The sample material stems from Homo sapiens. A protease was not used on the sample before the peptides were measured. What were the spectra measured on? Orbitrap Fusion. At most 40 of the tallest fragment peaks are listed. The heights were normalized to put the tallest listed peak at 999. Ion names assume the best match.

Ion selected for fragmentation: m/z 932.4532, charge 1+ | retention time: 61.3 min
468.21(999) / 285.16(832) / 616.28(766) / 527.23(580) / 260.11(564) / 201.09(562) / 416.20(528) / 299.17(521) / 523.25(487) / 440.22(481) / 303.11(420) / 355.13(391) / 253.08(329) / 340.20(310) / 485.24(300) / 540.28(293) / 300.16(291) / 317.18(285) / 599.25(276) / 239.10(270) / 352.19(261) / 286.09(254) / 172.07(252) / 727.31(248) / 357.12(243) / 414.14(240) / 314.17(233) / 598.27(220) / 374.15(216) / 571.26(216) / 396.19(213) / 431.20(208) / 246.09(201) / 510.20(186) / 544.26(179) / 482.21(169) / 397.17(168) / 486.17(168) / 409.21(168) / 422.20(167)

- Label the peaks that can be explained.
  317.18 y3+ +QGL, 201.09 b2+ +AE, 314.17 b3+ +L, 485.24 b5+ +GN, 616.28 b6+ +M, 299.17 y3-H2O+, 431.20 y4-NH3+, 468.21 b5-NH3+, 598.27 b6-H2O+, 599.25 b6-NH3+, 727.31 b7-NH3+, 285.16 LGN internal, 300.16 ELG internal, 303.11 GNM internal, 374.15 NMQ internal, 416.20 LGNM internal

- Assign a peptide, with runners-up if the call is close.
    AELGNMQGL	0.99

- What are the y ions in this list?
  y3.